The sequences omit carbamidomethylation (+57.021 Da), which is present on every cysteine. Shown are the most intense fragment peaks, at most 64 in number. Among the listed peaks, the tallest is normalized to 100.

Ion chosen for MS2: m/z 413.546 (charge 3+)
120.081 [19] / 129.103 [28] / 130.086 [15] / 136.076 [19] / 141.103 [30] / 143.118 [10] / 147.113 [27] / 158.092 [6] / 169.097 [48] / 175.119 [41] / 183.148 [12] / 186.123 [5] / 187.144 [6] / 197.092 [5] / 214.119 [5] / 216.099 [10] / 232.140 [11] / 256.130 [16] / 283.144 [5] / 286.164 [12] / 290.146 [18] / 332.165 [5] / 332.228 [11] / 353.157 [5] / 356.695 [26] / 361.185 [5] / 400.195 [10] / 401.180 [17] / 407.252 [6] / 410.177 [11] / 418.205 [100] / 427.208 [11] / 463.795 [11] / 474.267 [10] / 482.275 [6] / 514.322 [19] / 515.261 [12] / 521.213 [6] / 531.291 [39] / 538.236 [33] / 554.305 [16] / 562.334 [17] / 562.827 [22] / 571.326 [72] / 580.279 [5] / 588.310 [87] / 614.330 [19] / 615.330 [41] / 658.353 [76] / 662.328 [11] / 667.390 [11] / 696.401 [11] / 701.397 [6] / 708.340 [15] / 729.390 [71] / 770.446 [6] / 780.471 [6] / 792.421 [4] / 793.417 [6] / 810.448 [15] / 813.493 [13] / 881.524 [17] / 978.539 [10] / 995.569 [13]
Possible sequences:
* NTHGQLGLQDR (confidence 99%)
Modifications: none
Molecular formula: C50H83N19O18
Explained intensity: 32%
Neutral mass: 1237.616 Da
Marked peaks:
y(1)-NH3: 158.09
y(1): 175.12
b(2): 216.10
y(2): 290.15
b(3): 353.16
y(3)-H2O: 400.20
y(3)-NH3: 401.18
b(4): 410.18
y(3): 418.21
b(5)-NH3: 521.21
y(4): 531.29
b(5): 538.24
y(5): 588.31
y(6): 701.40
b(7): 708.34

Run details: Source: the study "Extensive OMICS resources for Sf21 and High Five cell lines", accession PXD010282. The study covers Spodoptera frugiperda and Trichoplusia ni. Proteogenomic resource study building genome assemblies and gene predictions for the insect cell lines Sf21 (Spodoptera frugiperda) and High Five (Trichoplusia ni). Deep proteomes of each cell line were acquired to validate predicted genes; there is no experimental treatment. Experimental condition: strain: High Five; material: cells; extract: tryptic peptides, high pH reversed-phase prefractionated; method: MaxQuant Andromeda peak list, HCD FTMS. The digestion used trypsin. The software merged each recognised isotope cluster into one peak at charge 1.